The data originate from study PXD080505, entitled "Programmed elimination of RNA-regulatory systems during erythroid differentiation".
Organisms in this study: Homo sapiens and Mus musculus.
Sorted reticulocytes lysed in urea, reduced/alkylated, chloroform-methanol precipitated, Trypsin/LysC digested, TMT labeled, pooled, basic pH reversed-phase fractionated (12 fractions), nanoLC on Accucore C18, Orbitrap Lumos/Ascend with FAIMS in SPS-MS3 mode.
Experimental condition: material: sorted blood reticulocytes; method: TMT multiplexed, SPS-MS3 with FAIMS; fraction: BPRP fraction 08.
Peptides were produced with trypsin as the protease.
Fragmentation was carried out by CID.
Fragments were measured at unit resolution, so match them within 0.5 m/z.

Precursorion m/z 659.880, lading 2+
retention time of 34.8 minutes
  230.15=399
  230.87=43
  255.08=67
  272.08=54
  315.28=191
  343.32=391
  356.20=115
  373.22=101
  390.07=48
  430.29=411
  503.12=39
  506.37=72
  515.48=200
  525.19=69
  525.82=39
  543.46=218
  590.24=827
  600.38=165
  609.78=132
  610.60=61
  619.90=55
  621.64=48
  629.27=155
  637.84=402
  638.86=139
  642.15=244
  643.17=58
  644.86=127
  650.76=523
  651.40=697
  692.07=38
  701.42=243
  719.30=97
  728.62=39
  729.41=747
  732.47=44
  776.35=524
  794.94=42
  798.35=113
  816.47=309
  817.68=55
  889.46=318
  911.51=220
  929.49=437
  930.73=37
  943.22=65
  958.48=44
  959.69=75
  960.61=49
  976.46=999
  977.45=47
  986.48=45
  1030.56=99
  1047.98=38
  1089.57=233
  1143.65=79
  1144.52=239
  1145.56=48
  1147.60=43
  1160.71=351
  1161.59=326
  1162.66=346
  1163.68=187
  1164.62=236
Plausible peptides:
1) [TMT6plex]-LSIGESITNR (prob. 99%)
Mods: a TMT 6/10/11-plex tag on the N-terminus
Elemental formula: C53[13C]4H100N15[15N]O19
Intensity explained: 60%
Bonds covered: 9 of 9
Precursor neutral mass: 1317.745 Da
Stretches of unproven order: none
Matched peaks:
272.08 → y2-NH3
315.28 → a1
343.32 → b1
373.22 → y3-NH3
390.07 → y3
430.29 → b2
515.48 → a3
525.19 → b3-H2O
543.46 → b3
590.24 → y5
600.38 → b4
650.76 → precursor-H2O 2+
701.42 → a5 or y6-H2O
719.30 → y6
729.41 → b5
776.35 → y7
798.35 → b6-H2O
816.47 → b6
889.46 → y8
911.51 → b7-H2O
929.49 → b7
958.48 → y9-H2O
976.46 → y9
977.45 → y9 M+1
1030.56 → b8
1144.52 → b9
1145.56 → b9 M+1